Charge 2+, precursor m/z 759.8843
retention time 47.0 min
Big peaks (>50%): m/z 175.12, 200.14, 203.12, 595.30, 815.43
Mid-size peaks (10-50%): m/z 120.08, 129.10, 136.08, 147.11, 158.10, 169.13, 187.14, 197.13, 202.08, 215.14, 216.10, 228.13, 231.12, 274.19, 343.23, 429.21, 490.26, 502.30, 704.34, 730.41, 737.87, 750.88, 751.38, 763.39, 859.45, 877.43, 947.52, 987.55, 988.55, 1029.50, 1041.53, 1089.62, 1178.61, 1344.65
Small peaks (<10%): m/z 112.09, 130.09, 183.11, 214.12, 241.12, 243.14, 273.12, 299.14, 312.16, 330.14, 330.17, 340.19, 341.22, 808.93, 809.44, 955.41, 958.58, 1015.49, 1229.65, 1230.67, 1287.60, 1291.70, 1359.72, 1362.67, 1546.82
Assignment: LTDMSRPVELSDR
Certainty: moderate
Measured neutral mass: 1517.754 Da
Fragment matches:
- 112.09: immonium R-NH3
- 175.12: y1
- 187.14: a2
- 197.13: b2-H2O
- 215.14: b2
- 243.14: int(EL)
- 273.12: y2-NH3
- 312.16: b3-H2O
- 330.17: b3
- 490.26: y4
- 595.30: y10²⁺
- 704.34: b6
- 750.88: precursor-H2O²⁺
- 751.38: precursor-H2O²⁺ 13C
- 815.43: y7
- 1029.50: b9
- 1041.53: y9-NH3
- 1287.60: y11-NH3
- 1344.65: b12

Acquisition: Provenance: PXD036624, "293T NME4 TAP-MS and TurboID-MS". Source species: Homo sapiens. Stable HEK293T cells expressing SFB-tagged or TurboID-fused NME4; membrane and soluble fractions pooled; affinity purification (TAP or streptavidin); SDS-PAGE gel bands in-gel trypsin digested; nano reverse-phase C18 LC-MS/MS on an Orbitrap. Recorded for this sample: strain: HEK293T; material: cells; treatment: bait: NME4. Proteins were cut into peptides with trypsin. Which instrument and fragmentation? Q Exactive HF and HCD.